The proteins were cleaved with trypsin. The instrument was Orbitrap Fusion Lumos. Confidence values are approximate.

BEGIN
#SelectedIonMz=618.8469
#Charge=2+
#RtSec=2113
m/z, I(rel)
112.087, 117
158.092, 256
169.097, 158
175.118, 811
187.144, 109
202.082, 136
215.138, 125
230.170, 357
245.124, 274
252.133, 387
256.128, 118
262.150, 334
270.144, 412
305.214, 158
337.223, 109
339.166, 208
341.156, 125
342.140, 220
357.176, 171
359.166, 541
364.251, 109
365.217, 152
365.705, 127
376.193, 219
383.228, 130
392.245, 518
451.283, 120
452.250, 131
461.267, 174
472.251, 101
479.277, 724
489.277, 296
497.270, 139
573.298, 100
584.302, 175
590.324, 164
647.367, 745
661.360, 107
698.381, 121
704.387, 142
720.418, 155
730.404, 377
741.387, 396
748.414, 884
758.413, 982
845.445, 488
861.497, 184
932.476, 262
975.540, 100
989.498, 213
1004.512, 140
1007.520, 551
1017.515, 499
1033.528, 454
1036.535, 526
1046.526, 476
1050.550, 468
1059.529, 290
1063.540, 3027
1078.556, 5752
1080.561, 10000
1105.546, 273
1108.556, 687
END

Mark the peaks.
immonium R-NH3 at 112.087 | y1-NH3 at 158.092 | y1 at 175.118 | y2-NH3 at 245.124 | internal-PAT-H2O at 252.133 | internal-SPA at 256.128 | y2 at 262.150 | internal-PAT at 270.144 | intact tag at 305.214 | internal-SPAT at 357.176 | y3-NH3 at 359.166 | a1 at 364.251 | y3 at 376.193 | internal-PATL at 383.228 | b1 at 392.245 | a2 at 451.283 | b2-H2O at 461.267 | y4-NH3 at 472.251 | b2 at 479.277 | y4 at 489.277 | internal-PATLN at 497.270 | y5-NH3 at 573.298 | internal-PATLNS at 584.302 | y5 at 590.324 | b4 at 647.367 | y6 at 661.360 | a5 at 720.418 | b5-H2O at 730.404 | y7-NH3 at 741.387 | b5 at 748.414 | y7 at 758.413 | y8 at 845.445 | b6 at 861.497 | b7 at 975.540

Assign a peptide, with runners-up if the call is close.
1. (tmtpro)-SSPATLNSR | 99%

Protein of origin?
Trypsin (P00761, Sus scrofa), residues 99 to 107.

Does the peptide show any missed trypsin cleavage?
The peptide contains none.